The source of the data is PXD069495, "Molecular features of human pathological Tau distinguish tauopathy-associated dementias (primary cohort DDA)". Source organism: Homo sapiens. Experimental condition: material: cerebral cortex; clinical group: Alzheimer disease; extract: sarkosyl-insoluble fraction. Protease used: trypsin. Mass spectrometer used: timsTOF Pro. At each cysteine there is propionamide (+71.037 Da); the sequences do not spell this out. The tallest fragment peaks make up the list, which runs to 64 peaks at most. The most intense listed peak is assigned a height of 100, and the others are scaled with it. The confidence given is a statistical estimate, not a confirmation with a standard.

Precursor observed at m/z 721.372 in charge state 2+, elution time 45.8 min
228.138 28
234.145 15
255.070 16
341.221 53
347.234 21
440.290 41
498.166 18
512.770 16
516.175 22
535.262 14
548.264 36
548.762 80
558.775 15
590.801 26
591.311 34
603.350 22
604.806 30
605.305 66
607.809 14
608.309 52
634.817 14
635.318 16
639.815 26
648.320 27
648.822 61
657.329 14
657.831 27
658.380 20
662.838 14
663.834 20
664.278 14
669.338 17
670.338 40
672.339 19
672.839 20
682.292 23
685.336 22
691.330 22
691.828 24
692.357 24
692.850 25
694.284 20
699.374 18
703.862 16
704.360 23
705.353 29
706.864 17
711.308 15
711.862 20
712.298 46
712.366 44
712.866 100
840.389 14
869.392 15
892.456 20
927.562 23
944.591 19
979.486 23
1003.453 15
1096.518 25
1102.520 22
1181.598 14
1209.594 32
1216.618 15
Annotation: 228.138: b2; 234.145: y2; 341.221: b3; 347.234: y3; 440.290: b4; 548.264: b9^2; 603.350: b5; 604.806: b10^2; 607.809: y10^2; 639.815: b11-17^2; 648.320: b11^2; 662.838: y11-18^2; 711.308: y6; 712.366: precursor-18^2; 712.866: precursor-17^2; 927.562: b8
Shortlist:
1. VQIVYKPVDLSK, carrying an iron(III) ion in place of three protons (+52.911 Da) at an undetermined site (0.90)
Protein: Microtubule-associated protein tau (MAPT, P10636)